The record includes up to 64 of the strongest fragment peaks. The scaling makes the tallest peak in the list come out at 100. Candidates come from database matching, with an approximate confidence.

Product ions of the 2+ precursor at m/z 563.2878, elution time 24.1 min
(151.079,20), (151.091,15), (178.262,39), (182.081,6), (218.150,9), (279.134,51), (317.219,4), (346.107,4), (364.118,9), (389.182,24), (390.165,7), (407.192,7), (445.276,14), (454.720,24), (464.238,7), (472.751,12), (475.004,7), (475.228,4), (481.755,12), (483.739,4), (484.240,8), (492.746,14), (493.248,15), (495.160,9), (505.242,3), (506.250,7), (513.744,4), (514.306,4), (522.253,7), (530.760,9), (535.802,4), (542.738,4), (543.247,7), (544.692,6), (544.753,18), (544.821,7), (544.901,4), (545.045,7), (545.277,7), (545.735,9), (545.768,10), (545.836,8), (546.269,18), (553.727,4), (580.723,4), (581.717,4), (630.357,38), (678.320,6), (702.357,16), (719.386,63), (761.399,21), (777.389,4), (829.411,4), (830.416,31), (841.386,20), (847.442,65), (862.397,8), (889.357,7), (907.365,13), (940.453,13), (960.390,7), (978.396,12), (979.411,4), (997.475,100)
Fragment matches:
| m/z | ion |
|---|---|
| 182.081 | y1 +Y |
| 279.134 | y2 +P |
| 407.192 | y3 +Q |
| 678.320 | y5 +RD |
| 841.386 | y6 +Y |
| 940.453 | y7 +V |
| 997.475 | y8 +G |
| 719.386 | b6 |
| 847.442 | b7 +Q |
| 472.751 | b8++ +P |
| 389.182 | y3-H2O |
| 390.165 | y3-NH3 |
| 702.357 | b6-NH3 |
| 830.416 | b7-NH3 |
| 464.238 | b8-NH3++ |
Candidates, best first:
  KGVYRDQPY | firm
Mods: none; Molecular formula: C51H76N14O15; Calculated monoisotopic mass: 1124.5615 Da; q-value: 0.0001; From protein: KH domain-containing, RNA-binding, signal transduction-associated protein 3 (KHDRBS3, O75525); Residues: 335-343; Species: Homo sapiens
Another precursor seems to contribute: DTMM(+15.99)GQQVAK (2+), giving y2 218.150, y3 317.219, y4 445.276, b4 495.160, y6 630.357, y7 777.389, b8 907.365, b9 978.396

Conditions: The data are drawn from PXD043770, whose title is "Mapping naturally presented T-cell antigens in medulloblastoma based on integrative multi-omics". Organism(s): Homo sapiens. The sample: material: brain tumor tissue; clinical group: medulloblastoma; extract: HLA class I immunoprecipitation (W6/32). Take into account that no protease digestion was applied to these peptides. Setup: Orbitrap Fusion Lumos, CID.